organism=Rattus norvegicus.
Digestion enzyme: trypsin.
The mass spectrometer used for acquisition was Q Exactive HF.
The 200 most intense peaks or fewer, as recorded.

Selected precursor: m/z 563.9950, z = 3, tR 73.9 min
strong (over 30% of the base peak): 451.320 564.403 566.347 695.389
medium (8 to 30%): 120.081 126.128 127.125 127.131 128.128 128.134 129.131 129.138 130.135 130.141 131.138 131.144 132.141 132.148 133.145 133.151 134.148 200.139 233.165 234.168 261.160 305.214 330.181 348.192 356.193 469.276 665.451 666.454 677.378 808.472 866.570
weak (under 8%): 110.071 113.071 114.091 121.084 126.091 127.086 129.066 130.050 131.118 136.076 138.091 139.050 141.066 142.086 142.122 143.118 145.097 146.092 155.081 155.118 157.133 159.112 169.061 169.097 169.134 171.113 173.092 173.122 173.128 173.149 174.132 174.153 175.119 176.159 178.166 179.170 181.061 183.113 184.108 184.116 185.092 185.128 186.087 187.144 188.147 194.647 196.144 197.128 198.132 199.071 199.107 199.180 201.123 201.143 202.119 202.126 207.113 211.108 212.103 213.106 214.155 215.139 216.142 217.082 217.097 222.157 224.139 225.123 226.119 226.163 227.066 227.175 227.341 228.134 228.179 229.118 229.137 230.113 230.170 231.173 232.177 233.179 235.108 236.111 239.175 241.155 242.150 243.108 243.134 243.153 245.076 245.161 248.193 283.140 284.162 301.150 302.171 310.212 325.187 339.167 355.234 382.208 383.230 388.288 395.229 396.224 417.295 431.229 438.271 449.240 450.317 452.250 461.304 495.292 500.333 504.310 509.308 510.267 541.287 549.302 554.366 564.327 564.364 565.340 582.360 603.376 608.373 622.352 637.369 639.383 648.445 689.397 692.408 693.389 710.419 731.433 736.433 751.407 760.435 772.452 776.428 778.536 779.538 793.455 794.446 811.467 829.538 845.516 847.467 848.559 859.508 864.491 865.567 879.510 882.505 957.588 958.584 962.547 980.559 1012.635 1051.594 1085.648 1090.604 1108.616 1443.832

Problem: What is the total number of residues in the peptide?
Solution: It contains 13 residues.

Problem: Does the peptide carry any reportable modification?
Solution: Yes, report a TMTpro tag on K13.

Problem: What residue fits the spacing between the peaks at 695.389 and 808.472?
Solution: The residue mass of leucine or isoleucine (L/I) is 113.084, which matches the gap of 113.083.

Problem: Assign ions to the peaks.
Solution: 451.32 [y1 +K(+304.21)] | 226.16 [y1^2] | 566.35 [y2 +D] | 695.39 [y3 +E] | 808.47 [y4 +I] | 879.51 [y5 +A] | 980.56 [y6 +T] | 1051.59 [y7 +A] | 1108.62 [y8 +G] | 228.13 [b2 +NL] | 356.19 [b3 +Q] | 469.28 [b4 +L] | 582.36 [b5 +L] | 639.38 [b6 +G] | 710.42 [b7 +A] | 811.47 [b8 +T] | 882.51 [b9 +A] | 677.38 [y3-18] | 396.22 [y4-17^2] | 962.55 [y6-18] | 1090.60 [y8-18] | 211.11 [b2-17] | 339.17 [b3-17] | 452.25 [b4-17] | 622.35 [b6-17] | 692.41 [b7-18] | 693.39 [b7-17] | 793.46 [b8-18] | 794.45 [b8-17] | 864.49 [b9-18] | 200.14 [a2] | 554.37 [a5] | 129.07 [GA internal] | 143.12 [LG-28 internal] | 145.10 [AT-28 internal] | 155.08 [AT-18 internal] | 157.13 [AI-28 internal] | 171.11 [LG internal] | 173.09 [AT internal] | 185.13 [AI internal] | 199.18 [LL-28 internal] | 212.10 [GAT-18 internal] | 214.16 [LQ-28 internal] | 215.14 [IE-28 internal] | 217.08 [ED-28 internal] | 225.12 [IE-18 internal] | 227.07 [ED-18 internal] | 227.18 [LL internal] | 230.11 [GAT internal] | 242.15 [LQ internal] | 243.13 [IE internal] | 245.08 [ED internal] | 301.15 [GATA internal] | 355.23 [LQL internal] | 305.21 [cleaved tag] | 126.13 [reporter] | 127.13 [reporter] | 127.13 [reporter] | 128.13 [reporter] | 128.13 [reporter] | 129.13 [reporter] | 129.14 [reporter] | 130.14 [reporter] | 130.14 [reporter] | 131.14 [reporter] | 131.14 [reporter] | 132.14 [reporter] | 132.15 [reporter] | 133.15 [reporter] | 133.15 [reporter] | 134.15 [reporter] | 201.14 [a2 isotope] | 213.11 [GAT-18 internal isotope] | 216.14 [IE-28 internal isotope] | 228.18 [LL internal isotope] | 229.14 [b2 isotope] | 243.15 [LQ internal isotope]

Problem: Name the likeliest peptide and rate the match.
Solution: {"NLQLLGATAIEDK(+304.21)": "99%"}

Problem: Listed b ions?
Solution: b2, b3, b4, b5, b6, b7, b8 and b9.

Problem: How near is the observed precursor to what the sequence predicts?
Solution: Taking 563.9951 as the calculated m/z, the error equals -0.1 ppm.

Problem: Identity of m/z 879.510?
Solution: mz=879.510; ion=y5; description=the last 5 residues (AIEDK), charge 1+

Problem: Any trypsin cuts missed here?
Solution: Count: 0.